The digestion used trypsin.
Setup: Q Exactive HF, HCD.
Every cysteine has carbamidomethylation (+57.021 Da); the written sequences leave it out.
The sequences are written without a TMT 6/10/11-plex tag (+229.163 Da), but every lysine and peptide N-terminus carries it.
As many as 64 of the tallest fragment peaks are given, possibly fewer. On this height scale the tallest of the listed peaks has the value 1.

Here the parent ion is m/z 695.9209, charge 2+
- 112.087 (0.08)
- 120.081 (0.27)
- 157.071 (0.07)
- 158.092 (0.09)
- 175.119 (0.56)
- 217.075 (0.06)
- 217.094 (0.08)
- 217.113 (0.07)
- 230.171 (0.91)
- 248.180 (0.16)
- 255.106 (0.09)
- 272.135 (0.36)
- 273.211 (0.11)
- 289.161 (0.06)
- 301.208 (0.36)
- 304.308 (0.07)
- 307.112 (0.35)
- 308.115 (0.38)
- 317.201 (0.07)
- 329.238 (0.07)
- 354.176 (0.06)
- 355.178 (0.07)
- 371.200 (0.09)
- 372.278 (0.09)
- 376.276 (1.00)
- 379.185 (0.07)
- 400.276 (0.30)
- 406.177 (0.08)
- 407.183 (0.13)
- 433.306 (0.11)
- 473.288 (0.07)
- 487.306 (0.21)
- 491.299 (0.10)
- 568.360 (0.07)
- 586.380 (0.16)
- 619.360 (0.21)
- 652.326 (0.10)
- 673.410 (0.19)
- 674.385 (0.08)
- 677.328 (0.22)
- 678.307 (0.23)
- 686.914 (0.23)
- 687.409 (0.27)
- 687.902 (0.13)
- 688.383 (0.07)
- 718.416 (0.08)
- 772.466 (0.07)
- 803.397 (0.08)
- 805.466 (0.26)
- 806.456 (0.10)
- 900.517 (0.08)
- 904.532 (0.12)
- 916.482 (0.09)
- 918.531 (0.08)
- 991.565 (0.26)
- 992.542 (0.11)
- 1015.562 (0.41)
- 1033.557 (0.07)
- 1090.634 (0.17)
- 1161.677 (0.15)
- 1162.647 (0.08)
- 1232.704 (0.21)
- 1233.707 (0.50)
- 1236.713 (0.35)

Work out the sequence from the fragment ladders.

Since the precursor at m/z 695.9209 has charge 2+, its neutral mass is 1389.827 Da.

y ladder, read from the C-terminal end, beginning with water plus a proton (19.018):
y1 376.276: +357.258 = K(+229.16)
y2 491.299: +115.023 = D
y3 619.360: +128.061 = Q
y5 805.466: +186.106 = possibly S + V
y6 904.532: +99.066 = V
y7 991.565: +87.033 = S
y8 1090.634: +99.069 = V
The gap from the last y ion to the whole peptide (MH+) is 300.20, which corresponds to A with the terminal +229.16

b ladder from the N-terminus, baseline proton = 1.007:
b1 301.208: +300.201 = A with the terminal +229.16
b2 400.276: +99.068 = V
b3 487.306: +87.030 = S
b4 586.380: +99.074 = V
b5 673.410: +87.030 = S
b ion 1015.562: +342.152 = residues not identified by this step
Subtract the last b ion from the whole peptide (MH+, less water): 357.26 = K(+229.16)

Joining the ladders at b 673.410 and y 619.360: 99.07 = V

The peptide assignment is AVSVSVQDK, for which the calculated mass is 1389.823 Da.

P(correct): 0.99
Fragment annotation: 376.276 = y1 | 230.171 = cleaved tag | 1015.562 = b8 | 301.208 = b1 | 400.276 = b2 | 687.409 = precursor-NH3(2+) | 805.466 = y5 | 991.565 = y7 | 686.914 = precursor-H2O(2+) | 619.360 = y3 | 487.306 = b3 | 673.410 = b5 | 1090.634 = y8 | 586.380 = b4 | 904.532 = y6 | 273.211 = a1 | 491.299 = y2 | 372.278 = a2 | 568.360 = b4-H2O | 473.288 = y2-H2O